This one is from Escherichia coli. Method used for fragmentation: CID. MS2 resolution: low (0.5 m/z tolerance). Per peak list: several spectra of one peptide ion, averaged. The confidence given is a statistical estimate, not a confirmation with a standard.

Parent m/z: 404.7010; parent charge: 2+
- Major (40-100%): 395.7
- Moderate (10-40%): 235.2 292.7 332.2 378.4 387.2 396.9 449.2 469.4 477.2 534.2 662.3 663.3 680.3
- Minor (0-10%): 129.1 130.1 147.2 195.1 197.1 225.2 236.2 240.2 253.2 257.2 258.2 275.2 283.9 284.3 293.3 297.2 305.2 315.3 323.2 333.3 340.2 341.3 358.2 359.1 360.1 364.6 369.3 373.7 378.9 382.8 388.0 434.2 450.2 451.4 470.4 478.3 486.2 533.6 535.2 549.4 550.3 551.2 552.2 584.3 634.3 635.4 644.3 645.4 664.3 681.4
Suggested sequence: Q(-17.03)LDHGQK
Confidence: secure
Other possibilities: -
Mods: cyclisation to pyroglutamate on Q1
Formula: C34H53N11O12
Calculated mass: 807.3875 Da
Matched intensity: 64%
Cleavages seen: 5 of 6
Order taken from the database: Q1-L2
Annotated peaks: y1-H2O at 129.1, y1 at 147.2, a2 at 197.1, b2 at 225.2, y4++ at 235.2, y2-H2O at 257.2, y2-NH3 at 258.2, y2 at 275.2, y5++ at 292.7, b3-NH3 at 323.2, y3 at 332.2, b3 at 340.2, parent-H2O++ at 395.7, a4 at 449.2, y4 at 469.4, y4 M+1 at 470.4, b4 at 477.2, b4 M+1 at 478.3, b5 at 534.2, b5 M+1 at 535.2, y5 at 584.3, b6-H2O at 644.3, b6 at 662.3, y6-NH3 at 680.3, y6-NH3 M+1 at 681.4